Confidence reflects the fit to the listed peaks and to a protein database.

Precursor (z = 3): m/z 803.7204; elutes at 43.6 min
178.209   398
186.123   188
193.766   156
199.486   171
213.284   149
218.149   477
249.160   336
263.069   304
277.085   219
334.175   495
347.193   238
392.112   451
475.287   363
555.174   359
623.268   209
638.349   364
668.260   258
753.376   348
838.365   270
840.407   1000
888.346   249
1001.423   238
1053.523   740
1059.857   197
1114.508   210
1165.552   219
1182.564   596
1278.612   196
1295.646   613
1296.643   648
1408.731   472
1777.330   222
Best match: IGYIDM[+15.9949]EYILENVSDYKEAK
Conf.: secure, 99%
Alternative assignments: none in contention
PTMs: oxidation on M6
Molecular formula: C108H165N23O37S
Precursor error: -2.6 ppm
Share of listed intensity explained: 76%
Bond coverage: 12 of 19
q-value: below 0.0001
Species: Flavobacterium johnsoniae
Observed mass: 2408.139 Da
Peak identities: y2+ = 218.149; internal DM[+15.9949] = 263.069; internal M[+15.9949]E = 277.085; b3+ = 334.175; y3+ = 347.193; internal DM[+15.9949]E = 392.112; y4+ = 475.287; internal DM[+15.9949]EY = 555.174; y5+ = 638.349; y6+ = 753.376; b7+ = 838.365; y7+ = 840.407; b8+ = 1001.423; y9+ = 1053.523; b9+ = 1114.508; y10+ = 1182.564; y11-NH3+ = 1278.612; y11+ = 1295.646; y11+ isotope = 1296.643; y12+ = 1408.731

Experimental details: The sample material stems from Flavobacterium johnsoniae UW101. Sample details: strain: UW101; extract: SDS-PAGE gel bands, trypsin digest. Enzyme used for proteolysis: trypsin. Acquired on Orbitrap Fusion Lumos.